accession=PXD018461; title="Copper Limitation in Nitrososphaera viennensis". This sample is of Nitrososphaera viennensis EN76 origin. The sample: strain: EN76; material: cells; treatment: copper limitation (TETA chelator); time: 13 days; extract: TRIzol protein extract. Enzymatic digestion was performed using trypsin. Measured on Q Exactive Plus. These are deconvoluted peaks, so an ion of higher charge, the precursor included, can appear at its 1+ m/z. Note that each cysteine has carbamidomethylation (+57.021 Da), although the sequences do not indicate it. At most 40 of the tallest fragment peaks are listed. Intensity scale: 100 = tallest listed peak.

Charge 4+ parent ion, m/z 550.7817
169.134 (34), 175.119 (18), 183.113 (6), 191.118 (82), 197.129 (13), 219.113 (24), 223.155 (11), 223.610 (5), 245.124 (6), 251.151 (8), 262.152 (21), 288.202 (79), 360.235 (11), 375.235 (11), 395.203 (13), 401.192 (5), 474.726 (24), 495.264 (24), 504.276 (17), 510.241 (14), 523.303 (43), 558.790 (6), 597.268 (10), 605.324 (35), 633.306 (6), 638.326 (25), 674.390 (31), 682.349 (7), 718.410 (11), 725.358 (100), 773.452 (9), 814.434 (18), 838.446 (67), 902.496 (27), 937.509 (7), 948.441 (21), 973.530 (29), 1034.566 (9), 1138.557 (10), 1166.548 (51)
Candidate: AFANNHHLNFPVLSDYGRK, firm, 99%
Modified residues: none
Precursor error: +0.1 ppm
Share of listed intensity explained: 56%
Backbone bonds with an ion: 10 of 18
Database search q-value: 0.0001
From protein: Alkyl hydroperoxide reductase (NVIE_013750, A0A060HG58)
Location: 94-112
Order not shown by the fragments: A1-F2, A3-N9, R18-K19
Fragment annotation: 725.36 [y6]; 191.12 [a2]; 838.45 [y7]; 1166.55 [b10]; 523.30 [y4]; 169.13 [internal PV-CO]; 638.33 [y5]; 219.11 [b2]; 262.15 [y4^2]; 510.24 [b9^2]; 197.13 [internal PV]; 360.24 [y3]; 223.16 [internal HL-CO]; 1138.56 [a10]; 1034.57 [y9]; 251.15 [internal HL]; 937.51 [y8]; 633.31 [b17^3]